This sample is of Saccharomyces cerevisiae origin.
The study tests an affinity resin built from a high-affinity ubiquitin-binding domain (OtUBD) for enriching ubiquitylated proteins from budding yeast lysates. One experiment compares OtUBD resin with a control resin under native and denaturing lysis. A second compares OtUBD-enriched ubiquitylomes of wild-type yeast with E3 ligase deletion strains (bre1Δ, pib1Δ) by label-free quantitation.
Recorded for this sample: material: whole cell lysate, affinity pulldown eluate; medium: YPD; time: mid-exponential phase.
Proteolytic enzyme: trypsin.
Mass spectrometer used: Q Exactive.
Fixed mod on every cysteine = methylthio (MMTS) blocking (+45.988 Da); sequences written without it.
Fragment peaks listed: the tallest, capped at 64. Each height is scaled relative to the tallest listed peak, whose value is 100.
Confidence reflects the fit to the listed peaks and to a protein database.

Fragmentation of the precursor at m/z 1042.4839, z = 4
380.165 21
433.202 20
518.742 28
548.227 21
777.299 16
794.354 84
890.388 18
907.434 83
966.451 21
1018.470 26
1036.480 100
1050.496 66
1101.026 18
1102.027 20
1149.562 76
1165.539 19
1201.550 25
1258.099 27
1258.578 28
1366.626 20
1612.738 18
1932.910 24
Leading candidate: NHQQQSAIELSEASENAETPAPLTLENMDKLNDDEER, good
Modifications: none
Molecular formula: C170H272N50O70S
Precursor error: +2.0 ppm
Matched intensity: 79%
Protein: ADP-ribosylation factor guanine nucleotide-exchange factor SEC7 (SEC7, P11075)
Taxon: Saccharomyces cerevisiae
Measured neutral mass: 4165.906 Da
Order not shown by the fragments: N1-Q3, Q4-A7, S11-A17, P20-A21, P22-D29, N32-D33, E35-R37
Labelled peaks: 1036.480: b9; 794.354: b7; 907.434: b8; 1149.562: b10; 1050.496: y18(2+); 518.742: b9(2+); 1018.470: y8; 966.451: y16(2+); 548.227: y4; 380.165: b3; 433.202: y3; 1165.539: y20(2+); 1101.026: y19(2+); 890.388: y7; 777.299: y6